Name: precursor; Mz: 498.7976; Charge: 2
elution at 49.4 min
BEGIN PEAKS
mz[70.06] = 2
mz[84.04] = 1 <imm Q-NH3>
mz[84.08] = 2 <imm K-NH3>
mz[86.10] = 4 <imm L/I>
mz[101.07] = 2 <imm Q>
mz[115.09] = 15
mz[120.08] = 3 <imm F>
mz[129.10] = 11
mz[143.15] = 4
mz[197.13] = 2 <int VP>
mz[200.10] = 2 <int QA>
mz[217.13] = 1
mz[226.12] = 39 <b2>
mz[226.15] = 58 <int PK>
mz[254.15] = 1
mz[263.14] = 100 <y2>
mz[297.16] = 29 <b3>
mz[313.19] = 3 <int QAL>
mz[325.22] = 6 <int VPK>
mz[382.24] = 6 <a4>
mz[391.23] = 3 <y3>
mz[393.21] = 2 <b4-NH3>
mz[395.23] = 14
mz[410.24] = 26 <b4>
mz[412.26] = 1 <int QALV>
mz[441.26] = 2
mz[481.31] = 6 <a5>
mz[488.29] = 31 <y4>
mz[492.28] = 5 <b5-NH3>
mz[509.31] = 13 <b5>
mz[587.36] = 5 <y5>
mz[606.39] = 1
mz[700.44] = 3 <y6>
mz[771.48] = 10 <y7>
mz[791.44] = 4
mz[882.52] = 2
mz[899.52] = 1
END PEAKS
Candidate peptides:
* PQALVPKPF (prob. 99%)
Mods: none | Precursor error: +0.2 ppm | Backbone bonds with an ion: 6 of 8 | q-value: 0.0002 | Protein's organism: Sordaria macrospora | Measured neutral mass: 995.581 Da | Order not fixed by the main ion series: P1-Q2, P8-F9

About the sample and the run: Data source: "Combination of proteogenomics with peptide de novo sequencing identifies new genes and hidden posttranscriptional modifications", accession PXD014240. The sample was obtained from Sordaria macrospora. Sample conditions: strain: R19027 (wild type); genotype: wild type; genome: PRJNA391581; material: mycelium; time: 7 days; medium: BMM liquid medium; method: trypsin digestion, pH 8. Digestion enzyme: trypsin.